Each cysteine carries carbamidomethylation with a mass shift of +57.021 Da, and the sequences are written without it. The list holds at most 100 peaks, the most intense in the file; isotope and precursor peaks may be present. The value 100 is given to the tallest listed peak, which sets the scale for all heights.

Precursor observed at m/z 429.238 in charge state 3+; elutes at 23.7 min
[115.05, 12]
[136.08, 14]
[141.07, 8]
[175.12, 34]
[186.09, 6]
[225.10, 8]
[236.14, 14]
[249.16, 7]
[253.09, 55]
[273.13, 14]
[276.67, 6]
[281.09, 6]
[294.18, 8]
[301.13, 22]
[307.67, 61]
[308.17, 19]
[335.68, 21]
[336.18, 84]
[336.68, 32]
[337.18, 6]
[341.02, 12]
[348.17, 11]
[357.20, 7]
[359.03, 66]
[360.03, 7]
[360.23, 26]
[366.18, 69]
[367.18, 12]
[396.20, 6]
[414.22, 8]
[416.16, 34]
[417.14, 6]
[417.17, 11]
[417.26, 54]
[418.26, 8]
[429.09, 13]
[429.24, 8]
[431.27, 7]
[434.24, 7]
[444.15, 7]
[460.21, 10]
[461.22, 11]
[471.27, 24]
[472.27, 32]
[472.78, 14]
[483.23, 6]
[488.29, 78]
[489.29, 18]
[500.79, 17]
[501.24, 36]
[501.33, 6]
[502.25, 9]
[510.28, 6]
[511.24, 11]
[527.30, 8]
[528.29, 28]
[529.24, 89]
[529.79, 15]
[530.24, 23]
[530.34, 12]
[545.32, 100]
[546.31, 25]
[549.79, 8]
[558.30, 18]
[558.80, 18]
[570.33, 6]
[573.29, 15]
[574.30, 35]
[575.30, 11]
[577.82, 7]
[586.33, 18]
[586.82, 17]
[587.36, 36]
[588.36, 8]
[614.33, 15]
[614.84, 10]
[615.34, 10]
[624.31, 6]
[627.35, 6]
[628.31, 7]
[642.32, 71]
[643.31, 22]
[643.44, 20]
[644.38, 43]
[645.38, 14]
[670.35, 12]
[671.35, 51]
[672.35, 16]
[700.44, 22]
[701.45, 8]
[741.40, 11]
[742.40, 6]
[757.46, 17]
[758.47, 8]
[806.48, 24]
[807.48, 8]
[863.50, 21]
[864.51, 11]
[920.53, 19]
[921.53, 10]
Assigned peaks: y1+ +R at 175.12, y2+ +K(+114.04) at 417.26, y3+ +Q at 545.32, y4+ +V at 644.38, y5+ +I at 757.46, y6+ +Y at 920.53, b3+ +IDH at 366.18, b4+ +Y at 529.24, b5+ +I at 642.32, b6+ +V at 741.40, y3-H2O+ at 527.30, y3-NH3+ at 528.29, y4-NH3+ at 627.35, b3-H2O+ at 348.17, b5-H2O+ at 624.31, a4+ at 501.24, a5+ at 614.33, prec+++ at 429.24, internal HYI at 414.22, internal DHY at 416.16, imm(Y) at 136.08, b3+ isotope at 367.18, y2+ isotope at 418.26, a4+ isotope at 502.25, b4+ isotope at 530.24, y3+ isotope at 546.31, b6+ isotope at 742.40, y5+ isotope at 758.47, y6+ isotope at 921.53
ID: IDHYIVQK(+114.04)R - 0.99
Chemical formula: C57H92N18O16
Calculated mass: 1284.6939 Da
Matched intensity: 38%
Backbone bonds with an ion: 6 of 8
Species: Mus musculus
Neutral mass: 1284.692 Da
Stretches of unproven order: I1-H3

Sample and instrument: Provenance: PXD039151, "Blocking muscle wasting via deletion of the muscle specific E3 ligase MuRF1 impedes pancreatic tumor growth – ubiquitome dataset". organism=Mus musculus. Sample conditions: material: tibialis anterior muscle (pooled); extract: diGly (K-ε-GG) ubiquitin remnant peptide enrichment. The proteins were cleaved with trypsin. Instrument: Orbitrap Fusion Lumos; fragmentation: HCD.